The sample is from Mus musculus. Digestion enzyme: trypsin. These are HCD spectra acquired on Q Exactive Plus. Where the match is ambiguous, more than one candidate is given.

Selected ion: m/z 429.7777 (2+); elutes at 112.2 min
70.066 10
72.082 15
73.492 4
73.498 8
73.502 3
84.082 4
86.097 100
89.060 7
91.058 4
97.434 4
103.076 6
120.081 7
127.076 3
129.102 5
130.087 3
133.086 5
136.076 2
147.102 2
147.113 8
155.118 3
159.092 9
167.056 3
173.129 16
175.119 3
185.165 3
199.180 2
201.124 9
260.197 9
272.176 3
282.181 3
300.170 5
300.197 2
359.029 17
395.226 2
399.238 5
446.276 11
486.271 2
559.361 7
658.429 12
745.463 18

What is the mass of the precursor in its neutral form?
857.541 Da, i.e. (m/z − 1.00728) × 2.

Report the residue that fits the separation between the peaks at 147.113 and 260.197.
They sit 113.084 apart, and that matches leucine or isoleucine (L/I) (residue mass 113.084).

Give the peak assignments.
147.113 -> y1 | 260.197 -> y2 | 446.276 -> y3 | 559.361 -> y4 | 658.429 -> y5 | 745.463 -> y6 | 201.124 -> b2 | 129.102 -> y1-H2O | 130.087 -> y1-NH3 | 282.181 -> b3-H2O | 173.129 -> a2 | 272.176 -> int(LW-CO) | 300.170 -> int(LW) | 399.238 -> int(VLW) | 486.271 -> int(SVLW) | 72.082 -> V immonium | 84.082 -> K-NH3 immonium | 86.097 -> L/I immonium | 159.092 -> W immonium

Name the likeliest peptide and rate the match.
LSVLWLK
Confidence: 0.99

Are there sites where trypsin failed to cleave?
Zero.

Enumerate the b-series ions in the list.
b2.

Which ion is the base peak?
Ion: L/I immonium. m/z: 86.097. Corresponds to the immonium ion of leucine or isoleucine.